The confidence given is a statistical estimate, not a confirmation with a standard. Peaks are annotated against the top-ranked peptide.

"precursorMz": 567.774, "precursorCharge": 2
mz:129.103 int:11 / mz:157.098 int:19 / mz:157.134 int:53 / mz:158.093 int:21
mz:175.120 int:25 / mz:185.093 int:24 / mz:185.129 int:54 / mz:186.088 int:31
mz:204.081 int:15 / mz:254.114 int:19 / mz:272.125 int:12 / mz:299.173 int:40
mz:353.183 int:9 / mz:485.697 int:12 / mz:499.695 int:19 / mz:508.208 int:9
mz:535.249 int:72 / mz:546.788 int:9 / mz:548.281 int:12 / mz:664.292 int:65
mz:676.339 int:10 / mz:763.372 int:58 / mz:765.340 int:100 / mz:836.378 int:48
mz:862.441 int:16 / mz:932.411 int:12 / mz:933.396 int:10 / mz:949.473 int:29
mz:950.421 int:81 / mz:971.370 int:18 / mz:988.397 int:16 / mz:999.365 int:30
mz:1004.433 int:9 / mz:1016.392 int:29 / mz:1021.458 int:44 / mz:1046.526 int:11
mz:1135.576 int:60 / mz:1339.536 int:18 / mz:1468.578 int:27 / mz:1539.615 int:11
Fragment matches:
175.120 y(1)
535.249 y(5)
664.292 y(6)
765.340 y(7)
836.378 y(8)
950.421 y(9)
1021.458 y(10)
185.129 b(2)
299.173 b(3)
158.093 y(1)-NH3
932.411 y(9)-H2O
933.396 y(9)-NH3
1004.433 y(10)-NH3
353.183 b(4)-NH3
157.134 a(2)
186.088 internal-AN
Hits:
- IANATEGSSER | 99%
Modified residues: none
Formula: C44H75N15O20
Theoretical neutral mass: 1133.5313 Da
Matched intensity: 58%
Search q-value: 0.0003
Protein: Poly(rC)-binding protein 3 (Pcbp3, P57722)
Protein's organism: Mus musculus
Residues the ladder does not order: G7-E10

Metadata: Sampled organism(s): Mus musculus. Protein digestion was performed with trypsin. Mass spectrometer used: Q Exactive HF. Where isotope peaks gave a fragment's charge, it was converted to its singly charged m/z.